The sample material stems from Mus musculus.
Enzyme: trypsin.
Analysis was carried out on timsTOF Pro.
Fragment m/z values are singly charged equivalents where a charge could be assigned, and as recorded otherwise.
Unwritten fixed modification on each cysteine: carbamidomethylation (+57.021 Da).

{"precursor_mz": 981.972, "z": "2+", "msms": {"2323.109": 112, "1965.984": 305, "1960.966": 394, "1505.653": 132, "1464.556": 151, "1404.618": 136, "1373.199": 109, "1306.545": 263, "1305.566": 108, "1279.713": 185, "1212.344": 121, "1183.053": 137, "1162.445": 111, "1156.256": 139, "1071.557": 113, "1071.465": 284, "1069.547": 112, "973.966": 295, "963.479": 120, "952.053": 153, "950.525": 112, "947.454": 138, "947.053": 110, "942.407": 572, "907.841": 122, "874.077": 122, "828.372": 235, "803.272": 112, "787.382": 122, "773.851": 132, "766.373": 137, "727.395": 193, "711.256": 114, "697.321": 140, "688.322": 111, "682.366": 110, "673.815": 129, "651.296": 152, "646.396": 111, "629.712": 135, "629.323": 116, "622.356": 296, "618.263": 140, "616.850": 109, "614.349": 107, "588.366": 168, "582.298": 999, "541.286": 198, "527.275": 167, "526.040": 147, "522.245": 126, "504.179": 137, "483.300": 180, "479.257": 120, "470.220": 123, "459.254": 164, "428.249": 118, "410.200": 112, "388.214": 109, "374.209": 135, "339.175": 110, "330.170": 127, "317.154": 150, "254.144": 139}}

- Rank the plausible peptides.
  TSVLGTVSFENMDPFYR (99%)

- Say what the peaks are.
  b_6-H2O at 541.286, y_4 at 582.298, y_5 at 697.321, b_8-H2O at 727.395, y_6 at 828.372, y_7 at 942.407, y_8 at 1071.465, y_10 at 1305.566, y_11 at 1404.618, y_12 at 1505.653

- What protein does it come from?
  Alpha-2-macroglobulin-like protein 1 (A2ml1, Q3UU35), residues 334 to 350.

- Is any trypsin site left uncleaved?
  Missed sites: 0.